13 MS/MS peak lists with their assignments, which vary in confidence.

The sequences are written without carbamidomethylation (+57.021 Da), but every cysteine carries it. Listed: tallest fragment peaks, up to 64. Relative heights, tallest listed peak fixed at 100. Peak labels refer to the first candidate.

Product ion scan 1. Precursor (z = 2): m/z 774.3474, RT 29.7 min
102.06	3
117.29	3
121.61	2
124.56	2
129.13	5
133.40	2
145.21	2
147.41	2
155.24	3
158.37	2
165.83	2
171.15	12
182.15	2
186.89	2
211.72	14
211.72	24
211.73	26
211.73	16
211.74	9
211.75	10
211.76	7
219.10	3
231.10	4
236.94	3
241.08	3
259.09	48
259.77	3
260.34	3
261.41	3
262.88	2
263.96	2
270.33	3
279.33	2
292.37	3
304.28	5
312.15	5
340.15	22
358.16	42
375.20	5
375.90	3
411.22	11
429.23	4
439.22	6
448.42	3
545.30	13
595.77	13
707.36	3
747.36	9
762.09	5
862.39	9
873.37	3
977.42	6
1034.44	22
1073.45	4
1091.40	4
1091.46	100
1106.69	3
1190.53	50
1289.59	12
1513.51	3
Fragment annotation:
219.10 → y2 +AE
375.20 → y3 +R
545.30 → y5 +GL
747.36 → y7 +SD
862.39 → y8 +D
977.42 → y9 +D
1034.44 → y10 +G
1091.46 → y11 +G
1190.53 → y12 +V
595.77 → y12^2
1289.59 → y13 +V
259.09 → b2 +EE
358.16 → b3 +V
1073.45 → y11-H2O
241.08 → b2-H2O
340.15 → b3-H2O
439.22 → b4-H2O
102.06 → a1
231.10 → a2
Sequence: EEVVGGDDSDGLRAE
Match probability: 0.99
Could also be: nothing close

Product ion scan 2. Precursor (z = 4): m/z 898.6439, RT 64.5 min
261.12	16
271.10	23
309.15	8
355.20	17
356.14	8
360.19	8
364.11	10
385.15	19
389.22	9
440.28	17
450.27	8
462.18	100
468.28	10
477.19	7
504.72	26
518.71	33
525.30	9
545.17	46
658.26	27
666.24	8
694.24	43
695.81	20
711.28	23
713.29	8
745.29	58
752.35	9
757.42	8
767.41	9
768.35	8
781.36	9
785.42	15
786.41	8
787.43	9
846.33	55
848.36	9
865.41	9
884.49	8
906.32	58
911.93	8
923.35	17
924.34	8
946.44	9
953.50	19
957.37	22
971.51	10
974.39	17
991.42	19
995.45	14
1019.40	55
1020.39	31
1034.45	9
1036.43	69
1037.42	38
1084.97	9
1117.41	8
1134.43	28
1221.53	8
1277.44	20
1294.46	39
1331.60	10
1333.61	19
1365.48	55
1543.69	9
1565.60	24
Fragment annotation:
271.10 → y2 +HD
385.15 → y3 +N
545.17 → y4 +C
658.26 → y5 +L
745.29 → y6 +S
846.33 → y7 +T
974.39 → y8 +Q
1134.43 → y9 +C
1294.46 → y10 +C
1365.48 → y11 +A
1565.60 → y13 +SI
991.42 → y17^2
957.37 → y8-NH3
1117.41 → y9-NH3
1277.44 → y10-NH3
1543.69 → y28-H2O^2
355.20 → internal PSLG
360.19 → internal PYV
468.28 → internal PSLGL
525.30 → internal PSLGLG
Sequence: [Carbamyl]-M[Oxidation]CHIGCPDIPSLGLGPYVSIACCQTSLCNHD
Match probability: 0.90
Could also be: nothing close

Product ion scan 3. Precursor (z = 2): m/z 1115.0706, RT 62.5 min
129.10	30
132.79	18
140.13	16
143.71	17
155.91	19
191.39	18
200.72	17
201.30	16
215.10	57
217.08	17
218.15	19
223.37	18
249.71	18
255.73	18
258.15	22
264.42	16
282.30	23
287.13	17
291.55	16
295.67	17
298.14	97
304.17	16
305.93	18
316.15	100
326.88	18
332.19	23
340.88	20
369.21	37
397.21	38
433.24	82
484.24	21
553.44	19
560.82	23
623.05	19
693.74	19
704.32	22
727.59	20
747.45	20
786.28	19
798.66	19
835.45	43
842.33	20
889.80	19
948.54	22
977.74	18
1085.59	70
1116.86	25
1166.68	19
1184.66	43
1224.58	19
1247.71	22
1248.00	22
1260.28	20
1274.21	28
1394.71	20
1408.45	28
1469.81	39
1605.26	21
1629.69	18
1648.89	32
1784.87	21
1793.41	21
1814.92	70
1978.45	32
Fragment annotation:
218.15 → y2 +AK
332.19 → y3 +N
433.24 → y4 +T
835.45 → y8
948.54 → y9 +L
1085.59 → y10 +H
1184.66 → y11 +V
1469.81 → y14 +GDI
1814.92 → y17 +SEE
215.10 → b2 +VD
316.15 → b3 +T
129.10 → y1-H2O
298.14 → b3-H2O
397.21 → b4-H2O
484.24 → b5-H2O
217.08 → internal DT
287.13 → internal TNA
Sequence: VDTVSEEGDIVHLTTSITNAK
Match probability: 0.99
Could also be: nothing close

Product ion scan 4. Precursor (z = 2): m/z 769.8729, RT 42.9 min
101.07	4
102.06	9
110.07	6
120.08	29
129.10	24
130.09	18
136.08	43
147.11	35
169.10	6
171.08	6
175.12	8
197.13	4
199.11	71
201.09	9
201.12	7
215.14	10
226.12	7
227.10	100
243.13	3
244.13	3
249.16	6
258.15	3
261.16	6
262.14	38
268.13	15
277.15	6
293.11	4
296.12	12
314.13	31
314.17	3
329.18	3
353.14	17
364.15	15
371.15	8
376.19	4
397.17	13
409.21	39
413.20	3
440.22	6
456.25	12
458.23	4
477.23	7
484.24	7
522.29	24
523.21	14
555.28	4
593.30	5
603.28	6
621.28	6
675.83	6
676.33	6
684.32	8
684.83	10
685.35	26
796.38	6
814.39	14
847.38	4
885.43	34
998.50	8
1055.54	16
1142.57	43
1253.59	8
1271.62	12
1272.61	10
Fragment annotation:
147.11 → y1 +K
262.14 → y2 +D
409.21 → y3 +F
522.29 → y4 +L
685.35 → y5 +Y
814.39 → y6 +E
885.43 → y7 +A
998.50 → y8 +L
1055.54 → y9 +G
1142.57 → y10 +S
1271.62 → y11 +E
684.83 → y12^2 +P
171.08 → b2 +[Acetyl]-GA
268.13 → b3 +P
397.17 → b4 +E
129.10 → y1-H2O
130.09 → y1-NH3
244.13 → y2-H2O
796.38 → y6-H2O
1253.59 → y11-H2O
675.83 → y12-H2O^2
523.21 → b6-H2O
169.10 → internal AP
199.11 → internal PE-CO
201.09 → internal AE
227.10 → internal PE
249.16 → internal YL-CO
258.15 → internal SGL
261.16 → internal LF
277.15 → internal YL
293.11 → internal EY
296.12 → internal PES-H2O
314.13 → internal PES
314.17 → internal LAE
329.18 → internal SGLA
364.15 → internal AEY
371.15 → internal PESG
376.19 → internal LFD
477.23 → internal LAEY
484.24 → internal PESGL
555.28 → internal PESGLA
102.06 → E immonium
120.08 → F immonium
136.08 → Y immonium
676.33 → y12-H2O^2 13C
Sequence: [Acetyl]-GAPESGLAEYLFDK
Match probability: 0.99
Could also be: nothing close

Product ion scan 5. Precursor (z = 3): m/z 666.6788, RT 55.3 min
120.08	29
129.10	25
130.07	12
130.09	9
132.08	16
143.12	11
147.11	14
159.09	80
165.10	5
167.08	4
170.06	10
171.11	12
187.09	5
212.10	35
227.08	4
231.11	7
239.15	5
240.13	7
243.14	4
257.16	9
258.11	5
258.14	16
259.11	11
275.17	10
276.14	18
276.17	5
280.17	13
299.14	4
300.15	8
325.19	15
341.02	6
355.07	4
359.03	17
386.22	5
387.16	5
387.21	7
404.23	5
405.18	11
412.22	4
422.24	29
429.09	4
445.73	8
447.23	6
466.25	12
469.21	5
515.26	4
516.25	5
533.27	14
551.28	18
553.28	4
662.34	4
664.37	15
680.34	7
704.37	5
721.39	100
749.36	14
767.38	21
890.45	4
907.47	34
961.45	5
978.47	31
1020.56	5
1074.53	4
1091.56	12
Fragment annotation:
147.11 → y1 +K
275.17 → y2 +Q
422.24 → y3 +F
551.28 → y4 +E
664.37 → y5 +L
721.39 → y6 +G
907.47 → y7 +W
1020.56 → y8 +L
276.17 → b2 +KF
404.23 → b3 +Q
533.27 → b4 +E
680.34 → b5 +F
767.38 → b6 +S
978.47 → b8 +PN
1091.56 → b9 +L
129.10 → y1-H2O
130.09 → y1-NH3
257.16 → y2-H2O
258.14 → y2-NH3
704.37 → y6-NH3
890.45 → y7-NH3
445.73 → y7-NH3^2
386.22 → b3-H2O
387.21 → b3-NH3
515.26 → b4-H2O
516.25 → b4-NH3
662.34 → b5-H2O
749.36 → b6-H2O
961.45 → b8-NH3
1074.53 → b9-NH3
143.12 → internal GL-CO
171.11 → internal GL
212.10 → internal PN
243.14 → internal LE
258.11 → internal QE
276.14 → internal FQ
299.14 → internal SPN
300.15 → internal GLE
325.19 → internal PNL
405.18 → internal FQE
412.22 → internal SPNL
447.23 → internal GLEF
120.08 → F immonium
159.09 → W immonium
Sequence: KFQEFSPNLWGLEFQK
Match probability: 0.99
Could also be: nothing close

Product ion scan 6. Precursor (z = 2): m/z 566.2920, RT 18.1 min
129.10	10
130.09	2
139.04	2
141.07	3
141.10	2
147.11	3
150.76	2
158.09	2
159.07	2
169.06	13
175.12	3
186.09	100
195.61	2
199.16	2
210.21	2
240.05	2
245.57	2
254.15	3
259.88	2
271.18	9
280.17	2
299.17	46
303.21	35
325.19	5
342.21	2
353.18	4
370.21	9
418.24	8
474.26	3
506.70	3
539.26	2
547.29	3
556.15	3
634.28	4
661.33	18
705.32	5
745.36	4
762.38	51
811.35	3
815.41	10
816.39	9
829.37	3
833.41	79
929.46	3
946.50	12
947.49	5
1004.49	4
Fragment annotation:
147.11 → y1 +K
303.21 → y2 +R
418.24 → y3 +D
547.29 → y4 +E
661.33 → y5 +N
762.38 → y6 +T
833.41 → y7 +A
946.50 → y8 +I
186.09 → b2 +AN
299.17 → b3 +I
370.21 → b4 +A
829.37 → b8
129.10 → y1-H2O
130.09 → y1-NH3
745.36 → y6-NH3
815.41 → y7-H2O
816.39 → y7-NH3
929.46 → y8-NH3
169.06 → b2-NH3
353.18 → b4-NH3
158.09 → a2
271.18 → a3
342.21 → a4
Sequence: ANIATNEDRK
Match probability: 0.99
Could also be: nothing close

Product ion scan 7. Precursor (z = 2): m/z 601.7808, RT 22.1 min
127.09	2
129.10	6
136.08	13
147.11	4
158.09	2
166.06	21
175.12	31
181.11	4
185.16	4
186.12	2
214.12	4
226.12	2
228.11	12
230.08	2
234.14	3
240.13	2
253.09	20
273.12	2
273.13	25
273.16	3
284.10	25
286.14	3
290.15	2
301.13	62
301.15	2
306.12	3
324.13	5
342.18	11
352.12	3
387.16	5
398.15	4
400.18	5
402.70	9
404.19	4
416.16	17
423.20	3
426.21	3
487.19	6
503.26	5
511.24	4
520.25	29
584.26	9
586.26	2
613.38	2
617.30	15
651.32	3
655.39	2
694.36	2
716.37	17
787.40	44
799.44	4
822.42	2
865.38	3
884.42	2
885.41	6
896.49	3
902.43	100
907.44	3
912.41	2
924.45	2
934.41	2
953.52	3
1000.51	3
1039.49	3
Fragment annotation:
175.12 → y1 +R
290.15 → y2 +D
404.19 → y3 +N
503.26 → y4 +V
617.30 → y5 +N
716.37 → y6 +V
787.40 → y7 +A
902.43 → y8 +D
1039.49 → y9 +H
520.25 → y9^2
301.13 → b2 +YH
416.16 → b3 +D
487.19 → b4 +A
586.26 → b5 +V
158.09 → y1-NH3
273.12 → y2-NH3
387.16 → y3-NH3
884.42 → y8-H2O
885.41 → y8-NH3
511.24 → y9-H2O^2
398.15 → b3-H2O
273.13 → a2
186.12 → internal VN-CO
214.12 → internal VN
230.08 → internal ND
253.09 → internal HD
286.14 → internal DAV
324.13 → internal HDA
400.18 → internal DAVN
423.20 → internal HDAV
136.08 → Y immonium
Sequence: YHDAVNVNDR
Match probability: 0.99
Could also be: nothing close

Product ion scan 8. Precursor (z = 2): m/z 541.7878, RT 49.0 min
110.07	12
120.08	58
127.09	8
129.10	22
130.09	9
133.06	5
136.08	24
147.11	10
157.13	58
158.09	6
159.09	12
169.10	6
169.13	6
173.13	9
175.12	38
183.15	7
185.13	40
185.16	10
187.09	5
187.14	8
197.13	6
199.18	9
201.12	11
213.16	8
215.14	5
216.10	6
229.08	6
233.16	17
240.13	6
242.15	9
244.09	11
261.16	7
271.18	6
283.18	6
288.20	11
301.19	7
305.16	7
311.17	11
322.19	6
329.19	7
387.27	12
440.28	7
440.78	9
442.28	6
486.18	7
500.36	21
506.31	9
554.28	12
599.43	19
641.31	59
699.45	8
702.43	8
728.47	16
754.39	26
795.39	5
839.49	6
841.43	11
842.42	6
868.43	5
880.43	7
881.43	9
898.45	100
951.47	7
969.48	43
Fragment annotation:
175.12 → y1 +R
322.19 → y2 +F
554.28 → y4 +TM
641.31 → y5 +S
754.39 → y6 +L
841.43 → y7 +S
898.45 → y8 +G
969.48 → y9 +A
185.13 → b2 +IA
242.15 → b3 +G
329.19 → b4 +S
158.09 → y1-NH3
305.16 → y2-NH3
880.43 → y8-H2O
881.43 → y8-NH3
951.47 → y9-H2O
311.17 → b4-H2O
157.13 → a2
301.19 → a4
173.13 → internal SL-CO
201.12 → internal SL
216.10 → internal AGS
120.08 → F immonium
Sequence: IAGSLSTMFR
Match probability: 0.99
Could also be: nothing close

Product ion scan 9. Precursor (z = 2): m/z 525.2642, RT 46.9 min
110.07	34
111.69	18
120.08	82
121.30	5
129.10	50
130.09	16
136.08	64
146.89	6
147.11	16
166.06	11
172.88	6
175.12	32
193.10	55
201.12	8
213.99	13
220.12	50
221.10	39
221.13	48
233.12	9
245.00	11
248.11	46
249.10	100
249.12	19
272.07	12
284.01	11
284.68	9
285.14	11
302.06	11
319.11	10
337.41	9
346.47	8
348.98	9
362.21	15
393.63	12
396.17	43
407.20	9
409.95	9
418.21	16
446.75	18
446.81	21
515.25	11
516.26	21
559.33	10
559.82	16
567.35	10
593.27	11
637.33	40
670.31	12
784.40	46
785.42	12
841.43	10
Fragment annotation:
147.11 → y1 +K
362.21 → y3 +NT
637.33 → y5 +FQ
784.40 → y6 +F
129.10 → y1-H2O
130.09 → y1-NH3
248.11 → b2-H2O
249.10 → b2-NH3
396.17 → b3-NH3
670.31 → b5-H2O
516.26 → precursor-H2O^2
285.14 → internal HF
110.07 → H immonium
120.08 → F immonium
Sequence: QHFFQNTK
Match probability: 0.98
Could also be: nothing close

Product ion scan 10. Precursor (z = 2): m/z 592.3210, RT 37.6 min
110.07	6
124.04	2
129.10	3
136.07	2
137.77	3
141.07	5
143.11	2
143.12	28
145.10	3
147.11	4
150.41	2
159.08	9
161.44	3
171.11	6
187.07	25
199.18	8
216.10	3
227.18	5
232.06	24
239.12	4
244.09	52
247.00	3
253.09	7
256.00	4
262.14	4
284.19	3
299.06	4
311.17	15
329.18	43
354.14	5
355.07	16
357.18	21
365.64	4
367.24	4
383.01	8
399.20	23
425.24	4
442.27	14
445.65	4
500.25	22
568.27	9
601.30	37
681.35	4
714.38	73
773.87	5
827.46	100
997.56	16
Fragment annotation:
147.11 → y1 +K
262.14 → y2 +D
399.20 → y3 +H
500.25 → y4 +T
601.30 → y5 +T
714.38 → y6 +I
827.46 → y7 +I
997.56 → y9 +GI
187.07 → b2 +GE
244.09 → b3 +G
357.18 → b4 +I
129.10 → y1-H2O
159.08 → a2
216.10 → a3
329.18 → a4
143.12 → internal GI-CO
171.11 → internal GI
199.18 → internal II-CO
227.18 → internal II
239.12 → internal TH
253.09 → internal HD
354.14 → internal THD
110.07 → H immonium
Sequence: GEGIIITTHDK
Match probability: 0.99
Could also be: nothing close

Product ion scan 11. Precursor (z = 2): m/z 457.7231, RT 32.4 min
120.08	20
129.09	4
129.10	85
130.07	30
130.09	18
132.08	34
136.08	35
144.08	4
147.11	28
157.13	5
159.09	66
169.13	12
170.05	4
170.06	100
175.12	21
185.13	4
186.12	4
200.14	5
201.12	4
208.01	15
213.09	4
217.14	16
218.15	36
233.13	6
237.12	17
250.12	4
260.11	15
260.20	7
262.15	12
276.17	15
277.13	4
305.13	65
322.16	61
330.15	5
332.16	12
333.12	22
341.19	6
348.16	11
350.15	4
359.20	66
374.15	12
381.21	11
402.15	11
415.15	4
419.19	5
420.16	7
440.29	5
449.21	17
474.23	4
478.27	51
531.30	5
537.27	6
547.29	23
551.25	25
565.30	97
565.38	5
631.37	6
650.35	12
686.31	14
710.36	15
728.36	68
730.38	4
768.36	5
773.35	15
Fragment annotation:
147.11 → y1 +K
218.15 → y2 +A
381.21 → y3 +Y
478.27 → y4 +P
565.30 → y5 +S
728.36 → y6 +Y
350.15 → b2 +WY
129.10 → y1-H2O
130.09 → y1-NH3
200.14 → y2-H2O
201.12 → y2-NH3
547.29 → y5-H2O
710.36 → y6-H2O
322.16 → a2
449.21 → precursor-NH3^2
330.15 → internal YSP-H2O
332.16 → internal PYA
348.16 → internal YSP
419.19 → internal SPYA
136.08 → Y immonium
159.09 → W immonium
Sequence: WYSPYAK
Match probability: 0.99
Could also be: nothing close

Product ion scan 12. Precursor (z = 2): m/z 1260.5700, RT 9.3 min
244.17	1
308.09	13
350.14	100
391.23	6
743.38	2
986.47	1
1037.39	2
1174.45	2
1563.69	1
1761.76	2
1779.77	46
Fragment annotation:
743.38 → y6
986.47 → y8 +QD
1563.69 → y13
1779.77 → y15 +TD
1761.76 → y15-H2O
Sequence: [Acetyl]-QGDAAQKTDTSHHDQDHPTFNK
Match probability: 0.60
Could also be: nothing close

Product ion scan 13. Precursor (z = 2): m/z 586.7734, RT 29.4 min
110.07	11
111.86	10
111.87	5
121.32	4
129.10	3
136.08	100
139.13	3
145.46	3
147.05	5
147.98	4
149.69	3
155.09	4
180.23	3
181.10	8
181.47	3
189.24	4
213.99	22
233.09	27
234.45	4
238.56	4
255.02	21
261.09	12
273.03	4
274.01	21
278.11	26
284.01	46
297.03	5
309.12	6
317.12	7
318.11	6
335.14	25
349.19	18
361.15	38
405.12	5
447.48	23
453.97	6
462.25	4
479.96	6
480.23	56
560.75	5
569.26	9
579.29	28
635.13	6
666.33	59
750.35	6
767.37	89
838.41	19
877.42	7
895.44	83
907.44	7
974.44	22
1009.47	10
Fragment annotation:
349.19 → y3 +SSR
480.23 → y4 +M
579.29 → y5 +V
666.33 → y6 +S
767.37 → y7 +T
838.41 → y8 +A
895.44 → y9 +G
1009.47 → y10 +N
278.11 → b2 +YN
335.14 → b3 +G
750.35 → y7-NH3
877.42 → y9-H2O
261.09 → b2-NH3
317.12 → b3-H2O
318.11 → b3-NH3
136.08 → Y immonium
Sequence: YNGATSVMSSR
Match probability: 0.99
Could also be: nothing close

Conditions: The sample originates from Homo sapiens. Frag. method: HCD.